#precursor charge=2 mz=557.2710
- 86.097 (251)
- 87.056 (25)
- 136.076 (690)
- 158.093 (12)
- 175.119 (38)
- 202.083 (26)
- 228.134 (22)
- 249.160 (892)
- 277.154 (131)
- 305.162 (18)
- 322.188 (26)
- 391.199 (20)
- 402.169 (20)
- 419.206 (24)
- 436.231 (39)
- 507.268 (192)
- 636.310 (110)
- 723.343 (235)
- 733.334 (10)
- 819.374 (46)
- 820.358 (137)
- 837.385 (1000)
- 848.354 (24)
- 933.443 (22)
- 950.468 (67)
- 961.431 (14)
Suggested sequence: YINSEANFR (99%)
Modifications: none | Formula: C49H72N14O16 | Calculated mass: 1112.5251 Da | Precursor error: +2.1 ppm | Explained intensity: 98% | Bonds covered: 8 of 8 | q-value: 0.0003 | From protein: Transaldolase (SMACR_05032, A0A8S9A325) | Position in protein: 279-287 | Protein's organism: Sordaria macrospora | Precursor neutral mass: 1112.527 Da
Peak identities: {"y1": 175.119, "y2": 322.188, "y3": 436.231, "y4": 507.268, "y5": 636.310, "y6": 723.343, "y7": 837.385, "y8": 950.468, "b2": 277.154, "b3": 391.199, "y1-NH3": 158.093, "y2-NH3": 305.162, "y3-NH3": 419.206, "y7-H2O": 819.374, "y7-NH3": 820.358, "y8-NH3": 933.443, "a2": 249.160, "NS internal": 202.083, "IN internal": 228.134, "imm. L/I": 86.097, "imm. N": 87.056, "imm. Y": 136.076}

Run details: The sample comes from Sordaria macrospora. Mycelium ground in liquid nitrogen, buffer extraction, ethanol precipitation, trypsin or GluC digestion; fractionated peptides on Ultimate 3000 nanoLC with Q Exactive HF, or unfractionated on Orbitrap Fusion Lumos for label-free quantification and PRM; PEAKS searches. Recorded for this sample: strain: R19027 (wild type); genotype: wild type; genome: PRJNA391581; material: mycelium; time: 7 days; medium: BMM liquid medium; method: trypsin digestion, pH 8. Proteolysis was carried out with trypsin.